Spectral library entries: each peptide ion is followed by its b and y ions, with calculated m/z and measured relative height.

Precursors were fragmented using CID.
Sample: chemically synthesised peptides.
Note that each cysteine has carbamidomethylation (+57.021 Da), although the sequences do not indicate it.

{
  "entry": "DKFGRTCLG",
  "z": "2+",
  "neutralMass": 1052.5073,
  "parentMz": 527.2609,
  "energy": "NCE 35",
  "moz": [189.123, 244.129, 349.154, 353.188, 391.198, 405.700, 433.203, 448.219, 450.202, 469.747, 489.745, 604.320, 606.303, 663.324, 705.368, 810.393, 865.398],
  "abundance": [200, 1400, 200, 100, 1600, 200, 1400, 200, 300, 6801, 4799, 500, 400, 5400, 200, 9999, 200],
  "label": ["y2", "b2", "y3", "b6^2+", "b3", "y7^2+", "b7^2+", "b4", "y4", "y8^2+", "b8^2+", "b5", "y5", "y6", "b6", "y7", "b7"]
}

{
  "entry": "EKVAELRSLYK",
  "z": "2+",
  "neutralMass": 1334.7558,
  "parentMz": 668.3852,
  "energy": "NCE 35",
  "moz": [258.145, 310.176, 357.213, 390.242, 413.743, 423.260, 428.250, 490.282, 510.292, 513.801, 539.816, 557.293, 595.332, 603.864, 670.377, 779.477, 826.478, 908.520, 913.510, 979.557, 1026.594, 1078.625, 1189.658],
  "abundance": [1200, 2400, 2800, 100, 100, 400, 600, 1100, 1500, 600, 4899, 800, 3501, 4199, 100, 5497, 1200, 3601, 400, 9999, 4699, 7499, 5097],
  "label": ["b2", "y2", "b3", "y6^2+", "b7^2+", "y3", "b4", "y8^2+", "y4", "b9^2+", "y9^2+", "b5", "b10^2+", "y10^2+", "b6", "y6", "b7", "y7", "b8", "y8", "b9", "y9", "b10"]
}

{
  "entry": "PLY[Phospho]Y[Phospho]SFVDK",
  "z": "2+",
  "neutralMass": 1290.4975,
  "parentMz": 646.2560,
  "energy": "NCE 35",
  "moz": [211.144, 254.642, 262.140, 298.158, 361.208, 419.673, 454.174, 508.277, 541.188, 595.309, 597.730, 697.203, 784.235, 838.338, 931.304, 1030.372, 1081.368, 1145.399, 1194.452],
  "abundance": [1200, 200, 5497, 500, 2700, 1500, 5000, 2400, 1200, 4099, 9501, 4599, 1999, 3000, 4899, 5497, 9999, 6498, 2600],
  "label": ["b2", "y4^2+", "y2", "y5^2+", "y3", "y6^2+", "b3", "y4", "y7^2+", "y5", "y8^2+", "b4", "b5", "y6", "b6", "b7", "y7", "b8", "y8"]
}

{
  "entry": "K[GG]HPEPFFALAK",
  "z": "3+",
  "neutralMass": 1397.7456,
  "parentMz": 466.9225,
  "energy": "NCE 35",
  "moz": [218.150, 275.173, 303.653, 331.234, 352.180, 380.204, 397.234, 402.271, 425.714, 461.755, 477.257, 499.248, 510.282, 534.767, 549.340, 578.811, 591.309, 606.299, 626.827, 696.408, 793.461, 850.421, 1019.556],
  "abundance": [200, 2500, 3798, 600, 800, 3501, 9999, 2099, 2400, 100, 300, 1000, 6401, 600, 4399, 2900, 400, 3999, 300, 800, 3701, 300, 700],
  "label": ["y2", "y5^2+", "b4^2+", "y3", "b5^2+", "b2", "y7^2+", "y4", "b6^2+", "y8^2+", "b3", "b7^2+", "y9^2+", "b8^2+", "y5", "y10^2+", "b9^2+", "b4", "b10^2+", "y6", "y7", "b6", "y9"]
}

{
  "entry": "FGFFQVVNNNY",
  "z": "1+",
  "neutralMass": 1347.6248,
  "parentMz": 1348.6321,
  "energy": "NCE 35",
  "moz": [499.234, 524.210, 623.278, 627.293, 722.347, 726.361, 825.429, 850.405, 939.472, 997.474, 1053.515, 1167.558],
  "abundance": [100, 200, 1300, 2199, 1000, 4899, 9999, 1100, 3501, 800, 3601, 5200],
  "label": ["b4", "y4", "y5", "b5", "y6", "b6", "b7", "y7", "b8", "y8", "b9", "b10"]
}